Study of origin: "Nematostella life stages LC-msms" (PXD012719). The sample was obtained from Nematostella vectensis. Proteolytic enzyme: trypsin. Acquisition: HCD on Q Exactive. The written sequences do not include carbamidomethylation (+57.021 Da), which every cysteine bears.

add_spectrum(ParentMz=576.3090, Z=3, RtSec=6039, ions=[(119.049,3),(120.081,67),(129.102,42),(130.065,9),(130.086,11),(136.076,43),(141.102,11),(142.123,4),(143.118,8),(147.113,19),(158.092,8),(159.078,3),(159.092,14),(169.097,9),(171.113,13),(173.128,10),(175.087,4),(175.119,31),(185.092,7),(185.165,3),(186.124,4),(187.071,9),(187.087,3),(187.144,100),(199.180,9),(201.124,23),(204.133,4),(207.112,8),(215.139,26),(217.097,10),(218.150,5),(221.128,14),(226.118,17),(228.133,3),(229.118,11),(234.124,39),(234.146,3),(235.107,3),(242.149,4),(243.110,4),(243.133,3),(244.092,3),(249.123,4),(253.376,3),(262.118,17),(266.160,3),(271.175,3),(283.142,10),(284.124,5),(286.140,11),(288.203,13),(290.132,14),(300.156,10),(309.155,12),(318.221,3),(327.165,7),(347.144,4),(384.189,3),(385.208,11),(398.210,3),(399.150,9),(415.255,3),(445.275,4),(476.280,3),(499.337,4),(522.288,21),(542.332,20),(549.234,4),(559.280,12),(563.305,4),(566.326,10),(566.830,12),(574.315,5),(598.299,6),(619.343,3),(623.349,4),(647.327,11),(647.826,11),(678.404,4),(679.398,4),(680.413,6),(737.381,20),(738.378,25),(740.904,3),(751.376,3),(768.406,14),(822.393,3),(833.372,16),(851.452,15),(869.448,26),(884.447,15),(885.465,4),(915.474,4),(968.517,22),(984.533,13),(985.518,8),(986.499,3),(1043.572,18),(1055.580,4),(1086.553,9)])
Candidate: NFIDIGVVTGIEANHK
Estimated probability: 0.95
Chemical formula: C77H123N21O24 | Calculated mass: 1725.9050 Da | Mass error: +0.1 ppm | Intensity explained: 28% | Cleavages seen: 8 of 15 | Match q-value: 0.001 | Protein: Uncharacterized protein (NEMVEDRAFT_v1g168575, A7SBA3) | Protein positions: 301-316 | Protein's organism: Nematostella vectensis | Neutral mass: 1725.905 Da
Assigned peaks:
120.08: immonium F
129.10: y1-H2O
130.09: y1-NH3
147.11: y1
234.12: a2
262.12: b2
266.16: y2-H2O
286.14: int. DIG
300.16: int. GIE
385.21: int. DIGV
398.21: y3
598.30: y5
619.34: y12 2+
751.38: y7-NH3
768.41: y7
851.45: y8-H2O
869.45: y8
968.52: y9
Probable second peptide in the scan: TILSPQTTFYENLAK, charge 3, m/z 575.97; its peaks: b2 215.14, y2 218.15, b4 415.26, y4 445.28, y6 737.38, y7 884.45, y9 1086.55